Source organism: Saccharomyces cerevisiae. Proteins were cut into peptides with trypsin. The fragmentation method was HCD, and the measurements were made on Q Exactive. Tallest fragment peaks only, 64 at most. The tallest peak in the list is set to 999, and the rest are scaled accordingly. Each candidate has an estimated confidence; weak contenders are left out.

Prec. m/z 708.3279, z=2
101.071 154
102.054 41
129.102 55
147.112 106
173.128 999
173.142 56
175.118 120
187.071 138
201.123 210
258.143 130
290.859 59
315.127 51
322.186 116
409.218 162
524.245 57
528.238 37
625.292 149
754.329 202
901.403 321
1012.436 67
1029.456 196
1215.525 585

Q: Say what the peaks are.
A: y1 +R (175.12) | y2 +F (322.19) | y3 +S (409.22) | y4 +D (524.25) | y5 +T (625.29) | y6 +E (754.33) | y7 +F (901.40) | y8 +Q (1029.46) | y10 +GE (1215.53) | b2 +TV (201.12) | b3 +G (258.14) | y8-NH3 (1012.44) | a2 (173.13) | int GE (187.07) | int GEQ (315.13) | imm. Q (101.07) | imm. E (102.05)

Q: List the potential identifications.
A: TVGEQFETDSFR
Reliability: 0.99